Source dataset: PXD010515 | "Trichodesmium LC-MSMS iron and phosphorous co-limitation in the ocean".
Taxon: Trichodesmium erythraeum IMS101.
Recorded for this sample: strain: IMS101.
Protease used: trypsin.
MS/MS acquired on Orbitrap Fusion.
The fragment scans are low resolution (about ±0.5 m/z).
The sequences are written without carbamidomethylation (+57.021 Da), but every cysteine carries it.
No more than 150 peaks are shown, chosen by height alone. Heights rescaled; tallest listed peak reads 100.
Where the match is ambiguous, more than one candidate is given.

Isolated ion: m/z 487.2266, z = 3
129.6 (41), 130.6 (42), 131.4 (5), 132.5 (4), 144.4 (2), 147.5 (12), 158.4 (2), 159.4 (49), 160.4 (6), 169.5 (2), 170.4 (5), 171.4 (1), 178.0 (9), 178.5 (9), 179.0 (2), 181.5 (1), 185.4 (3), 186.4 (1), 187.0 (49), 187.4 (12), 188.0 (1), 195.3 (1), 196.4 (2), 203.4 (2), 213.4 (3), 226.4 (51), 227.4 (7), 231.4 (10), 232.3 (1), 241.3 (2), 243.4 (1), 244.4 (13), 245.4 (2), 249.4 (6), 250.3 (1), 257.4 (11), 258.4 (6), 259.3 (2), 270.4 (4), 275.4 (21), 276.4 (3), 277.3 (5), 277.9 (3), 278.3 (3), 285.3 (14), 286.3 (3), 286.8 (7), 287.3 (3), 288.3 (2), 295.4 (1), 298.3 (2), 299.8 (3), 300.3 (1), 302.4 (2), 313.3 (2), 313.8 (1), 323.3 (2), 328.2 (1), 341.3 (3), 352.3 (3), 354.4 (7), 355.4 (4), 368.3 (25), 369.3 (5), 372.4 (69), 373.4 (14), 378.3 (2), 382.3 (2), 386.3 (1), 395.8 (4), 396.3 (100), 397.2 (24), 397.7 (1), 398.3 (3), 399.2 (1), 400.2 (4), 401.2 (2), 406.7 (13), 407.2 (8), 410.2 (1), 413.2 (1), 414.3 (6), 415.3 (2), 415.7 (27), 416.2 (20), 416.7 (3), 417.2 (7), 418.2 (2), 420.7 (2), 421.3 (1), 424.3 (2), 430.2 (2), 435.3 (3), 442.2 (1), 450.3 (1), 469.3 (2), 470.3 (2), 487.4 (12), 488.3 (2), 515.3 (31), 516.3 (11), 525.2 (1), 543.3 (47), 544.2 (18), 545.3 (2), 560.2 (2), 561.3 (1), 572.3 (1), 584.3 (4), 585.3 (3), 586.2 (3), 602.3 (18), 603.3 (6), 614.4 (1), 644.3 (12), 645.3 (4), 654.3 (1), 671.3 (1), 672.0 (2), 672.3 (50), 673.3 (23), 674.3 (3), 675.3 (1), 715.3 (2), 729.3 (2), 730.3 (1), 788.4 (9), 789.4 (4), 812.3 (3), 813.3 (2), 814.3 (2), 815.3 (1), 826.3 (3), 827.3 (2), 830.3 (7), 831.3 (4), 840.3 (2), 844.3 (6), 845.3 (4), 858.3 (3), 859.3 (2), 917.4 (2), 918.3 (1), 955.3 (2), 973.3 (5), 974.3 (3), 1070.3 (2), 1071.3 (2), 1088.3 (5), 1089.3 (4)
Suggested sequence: [Gln->pyro-Glu]-QFHFEWDDPKK (0.99)
Precursor error: +0.8 ppm; From protein: Photosystem antenna protein-like (Tery_1667, Q114Y6); Measured neutral mass: 1458.658 Da
Peak assignments: b3 (396.3); y3 (372.4); b5 (672.3); immonium W (159.4); y3(2+) (187.0); b4 (543.3); a3 (368.3); b3 isotope (397.2); b5 isotope (673.3); y2 (275.4); y5 (602.3); b4 isotope (544.2); y3 isotope (373.4); y4(2+) (244.4); a2 (231.4); y6 (788.4); y5 isotope (603.3); y6 isotope (789.4); y4-18 (469.3)